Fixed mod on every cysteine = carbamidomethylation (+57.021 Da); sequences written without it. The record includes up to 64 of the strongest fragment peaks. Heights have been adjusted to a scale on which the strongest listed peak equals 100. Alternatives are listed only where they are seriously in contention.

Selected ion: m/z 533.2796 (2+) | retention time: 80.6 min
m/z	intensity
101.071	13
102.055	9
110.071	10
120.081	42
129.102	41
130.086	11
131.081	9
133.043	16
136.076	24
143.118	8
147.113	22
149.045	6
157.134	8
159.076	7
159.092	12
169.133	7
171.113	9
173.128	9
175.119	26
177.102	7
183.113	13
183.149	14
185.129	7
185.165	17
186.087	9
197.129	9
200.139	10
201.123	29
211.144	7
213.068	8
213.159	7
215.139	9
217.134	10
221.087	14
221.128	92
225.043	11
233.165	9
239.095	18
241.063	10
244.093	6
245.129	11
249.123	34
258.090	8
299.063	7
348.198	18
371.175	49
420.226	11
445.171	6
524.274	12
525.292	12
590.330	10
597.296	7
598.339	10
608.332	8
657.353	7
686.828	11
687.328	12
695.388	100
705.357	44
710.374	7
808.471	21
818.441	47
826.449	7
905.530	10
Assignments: 175.119 y_1 +R, 598.339 y_4 +FLY, 695.388 y_5 +P, 348.198 y_5^2, 808.471 y_6 +L, 905.530 y_7 +P, 258.090 b_2 +CP, 371.175 b_3 +L, 710.374 b_6-H2O, 133.043 a_1, 524.274 precursor-H2O^2, 120.081 imm F, 136.076 imm Y
Ranking:
1. CPLPFLYR (confidence 0.99)
Chemical formula: C51H76N12O11S
Calculated mass: 1064.5477 Da
Precursor mass error: -2.9 ppm
Intensity explained: 32%
Cleavages seen: 5 of 7
Measured neutral mass: 1064.545 Da

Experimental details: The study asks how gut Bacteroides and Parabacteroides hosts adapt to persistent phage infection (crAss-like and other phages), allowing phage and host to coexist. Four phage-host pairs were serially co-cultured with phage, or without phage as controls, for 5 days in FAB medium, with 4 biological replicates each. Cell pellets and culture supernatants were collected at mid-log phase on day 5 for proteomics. The proteins were cleaved with trypsin. The fragmentation method was HCD, and the measurements were made on Orbitrap Exploris 480.